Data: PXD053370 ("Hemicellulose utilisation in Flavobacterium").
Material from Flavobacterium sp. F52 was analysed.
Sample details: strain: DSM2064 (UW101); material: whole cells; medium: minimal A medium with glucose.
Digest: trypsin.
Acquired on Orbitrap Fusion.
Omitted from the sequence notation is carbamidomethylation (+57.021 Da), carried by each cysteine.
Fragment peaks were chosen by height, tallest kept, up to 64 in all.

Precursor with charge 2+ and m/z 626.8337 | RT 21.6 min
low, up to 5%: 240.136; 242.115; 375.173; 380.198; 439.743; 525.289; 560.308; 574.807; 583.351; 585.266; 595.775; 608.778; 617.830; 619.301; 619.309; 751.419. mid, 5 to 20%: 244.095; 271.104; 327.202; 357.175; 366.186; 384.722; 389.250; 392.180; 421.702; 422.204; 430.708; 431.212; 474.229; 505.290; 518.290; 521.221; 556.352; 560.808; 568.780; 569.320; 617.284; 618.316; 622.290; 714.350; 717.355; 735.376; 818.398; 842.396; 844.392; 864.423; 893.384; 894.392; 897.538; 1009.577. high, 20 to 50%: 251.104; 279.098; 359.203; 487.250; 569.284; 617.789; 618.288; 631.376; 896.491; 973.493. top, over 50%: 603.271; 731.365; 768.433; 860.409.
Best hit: DQLQHIEITR, 70%; else DQLQHLEITR, 30%
Mass alone cannot separate the I and L versions.
Observed mass: 1251.653 Da
Ions assigned (first sequence): b2 = 244.095; b3 = 357.175; y6++ = 384.722; y3 = 389.250; y7-H2O++ = 439.743; y8++ = 505.290; y4 = 518.290; y9-NH3++ = 560.808; y9++ = 569.320; prec-H2O++ = 617.830; prec-NH3++ = 618.316; b5 = 622.290; y5 = 631.376; b6 = 735.376; y6 = 768.433; b7 = 864.423; y7 = 896.491; y8 = 1009.577